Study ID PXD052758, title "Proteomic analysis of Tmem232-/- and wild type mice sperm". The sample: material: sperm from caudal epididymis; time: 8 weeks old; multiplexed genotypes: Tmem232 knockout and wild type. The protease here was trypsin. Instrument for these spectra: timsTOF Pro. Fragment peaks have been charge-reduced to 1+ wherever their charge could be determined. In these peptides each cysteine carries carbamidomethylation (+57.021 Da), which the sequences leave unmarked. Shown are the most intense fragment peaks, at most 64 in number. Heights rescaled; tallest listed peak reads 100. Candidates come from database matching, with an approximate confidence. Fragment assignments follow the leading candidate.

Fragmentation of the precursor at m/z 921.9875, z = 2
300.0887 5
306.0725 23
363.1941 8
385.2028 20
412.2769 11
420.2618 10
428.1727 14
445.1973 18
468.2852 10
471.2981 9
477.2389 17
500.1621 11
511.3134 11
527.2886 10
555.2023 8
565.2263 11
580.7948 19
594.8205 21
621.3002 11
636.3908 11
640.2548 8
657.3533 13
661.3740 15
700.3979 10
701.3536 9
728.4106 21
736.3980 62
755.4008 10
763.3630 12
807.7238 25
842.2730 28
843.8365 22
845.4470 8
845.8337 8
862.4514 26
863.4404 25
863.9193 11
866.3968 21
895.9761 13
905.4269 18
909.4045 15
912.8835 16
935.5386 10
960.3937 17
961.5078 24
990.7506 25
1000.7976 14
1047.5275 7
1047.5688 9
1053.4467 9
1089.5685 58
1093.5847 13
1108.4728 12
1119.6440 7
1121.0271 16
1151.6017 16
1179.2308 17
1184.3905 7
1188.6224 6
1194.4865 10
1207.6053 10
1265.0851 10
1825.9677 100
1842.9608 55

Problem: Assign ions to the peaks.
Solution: 363.19 (y3+); 477.24 (y4+); 763.36 (y7+); 862.45 (y8+); 961.51 (y9+); 1089.57 (y11+); 1188.62 (y12+); 594.82 (y12++); 728.41 (y15++); 445.20 (b5+); 755.40 (y16-NH3++); 428.17 (b5-NH3+); 736.40 (b8-H2O+); 1842.96 (precursor+)

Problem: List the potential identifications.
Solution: QTSAGPLVGAVVQGTNSTR (prob. 99%)

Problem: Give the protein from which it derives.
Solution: Glycerol kinase 2 (Gk2, Q9WU65), residues 6 to 24.

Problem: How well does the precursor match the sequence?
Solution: Theory gives m/z 921.9870; the error is then +0.5 ppm.